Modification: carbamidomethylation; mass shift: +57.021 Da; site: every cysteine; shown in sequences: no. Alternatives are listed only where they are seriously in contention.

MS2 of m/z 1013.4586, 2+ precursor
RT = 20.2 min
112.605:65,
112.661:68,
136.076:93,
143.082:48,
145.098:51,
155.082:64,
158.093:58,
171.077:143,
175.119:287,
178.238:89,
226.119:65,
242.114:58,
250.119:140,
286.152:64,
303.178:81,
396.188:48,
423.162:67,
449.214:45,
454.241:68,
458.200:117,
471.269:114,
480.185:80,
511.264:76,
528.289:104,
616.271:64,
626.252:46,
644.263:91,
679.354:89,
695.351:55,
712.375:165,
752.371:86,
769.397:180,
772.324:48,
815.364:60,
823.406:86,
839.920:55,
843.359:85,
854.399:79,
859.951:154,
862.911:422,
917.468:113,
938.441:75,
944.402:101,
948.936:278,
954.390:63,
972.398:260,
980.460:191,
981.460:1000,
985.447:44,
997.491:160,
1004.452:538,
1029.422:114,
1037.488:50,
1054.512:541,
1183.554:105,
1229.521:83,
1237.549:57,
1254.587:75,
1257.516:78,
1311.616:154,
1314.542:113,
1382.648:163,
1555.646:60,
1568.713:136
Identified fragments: 175.12 [y1] | 303.18 [y3] | 471.27 [y5] | 528.29 [y6] | 712.38 [y8] | 769.40 [y9] | 997.49 [y11] | 1054.51 [y12] | 1183.55 [y13] | 1254.59 [y14] | 1311.62 [y15] | 1382.65 [y16] | 1568.71 [y18] | 862.91 [y19^2] | 948.94 [y21^2] | 458.20 [b4] | 644.26 [b6] | 772.32 [b8] | 843.36 [b9] | 972.40 [b10] | 1029.42 [b11] | 1257.52 [b13] | 1314.54 [b14] | 1555.65 [b17] | 158.09 [y1-NH3] | 286.15 [y3-NH3] | 454.24 [y5-NH3] | 511.26 [y6-NH3] | 695.35 [y8-NH3] | 752.37 [y9-NH3] | 980.46 [y11-NH3] | 1037.49 [y12-NH3] | 854.40 [y19-NH3^2] | 626.25 [b6-H2O] | 954.39 [b10-H2O] | 616.27 [a6] | 815.36 [a9] | 944.40 [a10] | 1229.52 [a13] | 1004.45 [p-H2O^2] | 155.08 [int. GP] | 226.12 [int. GPA] | 242.11 [int. GPS]
Peptide call: Q[+0.9840]GDRGEAGAQ[+0.9840]GPMGPSGPAGAR
Confidence in the match: 0.99
Chemical formula: C80H128N28O32S; Intensity explained: 69%; Bond coverage: 15 of 21; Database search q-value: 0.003; Protein: Collagen alpha-1(II) chain (COL2A1, P02458); Observed mass: 2024.903 Da

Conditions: Organism of origin: Homo sapiens. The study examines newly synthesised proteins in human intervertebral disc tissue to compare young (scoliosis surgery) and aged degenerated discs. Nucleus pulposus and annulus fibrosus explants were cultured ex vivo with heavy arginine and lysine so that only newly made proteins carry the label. Sample details: material: nucleus pulposus; treatment: ex vivo explant culture with heavy arginine and lysine in hypoxia (1% oxygen); time: 7 days; medium: arginine- and lysine-free alpha-MEM with 10% dialysed FBS, Arg6 and Lys4. Proteins were digested with trypsin. How were the spectra acquired? On Orbitrap Fusion Lumos, using HCD.